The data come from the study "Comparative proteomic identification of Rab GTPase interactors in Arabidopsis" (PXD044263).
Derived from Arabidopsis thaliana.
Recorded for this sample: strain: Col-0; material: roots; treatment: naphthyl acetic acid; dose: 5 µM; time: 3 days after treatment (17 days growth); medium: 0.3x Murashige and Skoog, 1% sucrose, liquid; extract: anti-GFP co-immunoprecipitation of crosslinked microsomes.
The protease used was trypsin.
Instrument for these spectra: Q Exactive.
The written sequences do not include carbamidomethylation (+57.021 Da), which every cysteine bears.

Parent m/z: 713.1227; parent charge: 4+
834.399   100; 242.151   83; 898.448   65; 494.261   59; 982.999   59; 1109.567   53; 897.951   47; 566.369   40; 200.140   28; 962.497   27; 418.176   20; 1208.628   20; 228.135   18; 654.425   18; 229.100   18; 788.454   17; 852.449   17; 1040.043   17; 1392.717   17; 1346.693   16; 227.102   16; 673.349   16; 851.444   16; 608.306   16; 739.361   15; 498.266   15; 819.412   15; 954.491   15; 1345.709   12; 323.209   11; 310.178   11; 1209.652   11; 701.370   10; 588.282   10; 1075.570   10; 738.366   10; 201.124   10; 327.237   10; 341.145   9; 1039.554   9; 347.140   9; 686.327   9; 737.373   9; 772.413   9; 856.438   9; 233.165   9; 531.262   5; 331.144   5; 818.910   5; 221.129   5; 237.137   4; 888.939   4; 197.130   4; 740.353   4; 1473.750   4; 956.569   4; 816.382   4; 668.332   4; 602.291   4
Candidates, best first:
1. VAAISGMAALGLGTYGAHVFKPENPSYK | confident
Mods: none
Calculated mass: 2848.4582 Da
Precursor mass error: +1.2 ppm
Bonds covered: 16 of 27
Precursor neutral mass: 2848.462 Da
Residues whose order the peaks leave open: V1-A3, I4-A8, G13-T14, G16-A17, P22-E23, P25-S26, Y27-K28
Ion assignments: y2 = 310.178, y4 = 494.261, y5 = 608.306, y7 = 834.399, y8 = 962.497, y9 = 1109.567, y10 = 1208.628, y11 = 1345.709, y11++ = 673.349, y13 = 1473.750, y13++ = 737.373, y14++ = 818.910, y16++ = 897.951, y17++ = 954.491, y18++ = 982.999, y19++ = 1039.554, b3 = 242.151, b8 = 701.370, b9 = 772.413, y7-H2O = 816.382, y16-H2O++ = 888.939, internal IS = 201.124, internal PE = 227.102, internal GLG = 228.135, internal HV = 237.137, internal GMAA = 331.144, internal PEN = 341.145, internal SGMA = 347.140, y16++ isotope = 898.448